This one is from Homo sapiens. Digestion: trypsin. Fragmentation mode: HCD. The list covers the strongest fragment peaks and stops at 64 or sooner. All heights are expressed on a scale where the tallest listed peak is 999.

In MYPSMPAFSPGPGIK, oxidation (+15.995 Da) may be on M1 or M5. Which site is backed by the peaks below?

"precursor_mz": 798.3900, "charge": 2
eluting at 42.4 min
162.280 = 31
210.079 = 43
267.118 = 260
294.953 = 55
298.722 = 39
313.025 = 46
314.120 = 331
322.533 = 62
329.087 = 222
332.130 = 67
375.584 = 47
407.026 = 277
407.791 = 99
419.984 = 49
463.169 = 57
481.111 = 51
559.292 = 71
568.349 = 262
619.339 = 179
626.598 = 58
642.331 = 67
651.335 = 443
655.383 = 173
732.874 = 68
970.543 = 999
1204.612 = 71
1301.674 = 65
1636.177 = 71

So it is M5: MYPSM(ox)PAFSPGPGIK. Looking at y11^2 at 559.292, y13^2 at 651.335 and y12 at 1204.612, the match is with M5, not with M1.

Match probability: 99%
Interpreted peaks:
* 568.349 = y6
* 655.383 = y7
* 970.543 = y10
* 559.292 = y11^2
* 1204.612 = y12
* 1301.674 = y13
* 651.335 = y13^2
* 732.874 = y14^2
* 619.339 = y13-64^2
* 642.331 = y13-18^2
* 267.118 = a2
* 314.120 = int. PSM(ox)-18
* 332.130 = int. PSM(ox)